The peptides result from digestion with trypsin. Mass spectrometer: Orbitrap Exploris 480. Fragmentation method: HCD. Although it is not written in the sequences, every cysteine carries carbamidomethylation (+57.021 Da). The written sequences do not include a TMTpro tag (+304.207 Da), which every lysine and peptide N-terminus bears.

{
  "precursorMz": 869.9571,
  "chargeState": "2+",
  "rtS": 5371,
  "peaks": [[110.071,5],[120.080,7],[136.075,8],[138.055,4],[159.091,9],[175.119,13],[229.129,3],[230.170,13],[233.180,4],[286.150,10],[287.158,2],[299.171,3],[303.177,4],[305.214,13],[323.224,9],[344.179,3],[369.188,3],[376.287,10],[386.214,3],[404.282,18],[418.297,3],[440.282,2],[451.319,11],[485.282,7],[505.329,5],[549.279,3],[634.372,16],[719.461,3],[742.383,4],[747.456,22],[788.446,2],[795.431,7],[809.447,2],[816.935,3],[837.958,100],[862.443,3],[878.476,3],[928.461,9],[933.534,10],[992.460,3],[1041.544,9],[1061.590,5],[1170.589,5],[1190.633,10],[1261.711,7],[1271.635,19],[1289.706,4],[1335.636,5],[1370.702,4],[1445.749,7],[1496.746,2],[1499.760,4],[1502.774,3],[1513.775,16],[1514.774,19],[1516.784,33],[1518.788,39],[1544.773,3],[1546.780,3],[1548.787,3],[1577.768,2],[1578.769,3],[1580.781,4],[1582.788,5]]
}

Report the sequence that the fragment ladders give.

With a charge of 2+, the precursor at m/z 869.9571 amounts to 1737.900 Da as a neutral molecule.

In the y series, reading runs from the C-terminus and begins at water plus a proton (19.018):
y1 175.119: +156.101 = R
y2 303.177: +128.058 = Q
y4 549.279: +246.102 = a gap that may be M(+15.99) + V (this step gives no order)
y 992.460: +443.181 = an unread stretch
y 1335.636: +343.176 = an unread stretch
The last y ion falls 403.27 short of MH+, which corresponds to V with the terminal +304.21

Beginning at a proton (1.007), read the b ions from the N-terminus:
b1 404.282: +403.275 = V with the terminal +304.21
b2 505.329: +101.047 = T
b3 634.372: +129.043 = E
b4 747.456: +113.084 = L/I
b5 933.534: +186.078 = W
b6 1061.590: +128.056 = Q
b7 1190.633: +129.043 = E
b8 1289.706: +99.073 = V
Delta (MH+ - H2O - last b): 431.19 = an unread stretch

From b 1289.706, y 303.177 and the neutral mass: 147.03 = M(+15.99)

The matching sequence is VTEIWQEVM(+15.99)QR, which has a calculated mass of 1737.904 Da. These steps cannot tell L from I.

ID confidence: 99%
Peak labels: imm(W) = 159.091, y1 = 175.119, y2-NH3 = 286.150, y2 = 303.177, tag ion = 305.214, internal TEI = 344.179, a1 = 376.287, y3-CH4SO = 386.214, b1 = 404.282, y4-CH4SO = 485.282, b2 = 505.329, y4 = 549.279, b3 = 634.372, a4 = 719.461, y6-CH4SO = 742.383, b4 = 747.456, prec-CH4SO^2 = 837.958, y7-CH4SO = 928.461, b5 = 933.534, y7 = 992.460, y8-CH4SO = 1041.544, b6 = 1061.590, y9-CH4SO = 1170.589, b7 = 1190.633, a8 = 1261.711, y10-CH4SO = 1271.635, b8 = 1289.706, y10 = 1335.636, b10-H2O = 1546.780